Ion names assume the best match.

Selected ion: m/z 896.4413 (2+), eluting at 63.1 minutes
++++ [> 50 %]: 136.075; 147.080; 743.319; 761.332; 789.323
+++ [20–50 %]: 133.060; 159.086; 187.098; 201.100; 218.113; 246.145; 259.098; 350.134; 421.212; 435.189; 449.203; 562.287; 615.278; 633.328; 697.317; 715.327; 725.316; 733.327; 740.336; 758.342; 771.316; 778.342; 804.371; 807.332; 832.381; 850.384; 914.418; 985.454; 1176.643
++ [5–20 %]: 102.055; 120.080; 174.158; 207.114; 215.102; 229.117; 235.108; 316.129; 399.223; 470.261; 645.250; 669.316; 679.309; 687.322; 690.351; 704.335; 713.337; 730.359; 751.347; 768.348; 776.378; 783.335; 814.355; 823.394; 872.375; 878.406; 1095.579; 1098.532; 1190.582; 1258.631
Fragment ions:
y1: 133.060
y2: 246.145
b2: 235.108
b3: 350.134
b4: 449.203
b5: 562.287
b6: 633.328
b7: 690.351
b12: 1190.582
y2-NH3: 229.117
y9-H2O: 985.454
a2: 207.114
ADVL internal: 399.223
ENLI internal: 470.261
immonium E: 102.055
immonium Y: 136.075
Best candidate: YADVLAGVNDTAENLIN 0.99
Modifications: none
Calculated mass: 1790.8687 Da
Mass error: -0.3 ppm
Matched intensity: 24%
Specificity: one end was not made by the enzyme

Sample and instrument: The protease used was trypsin.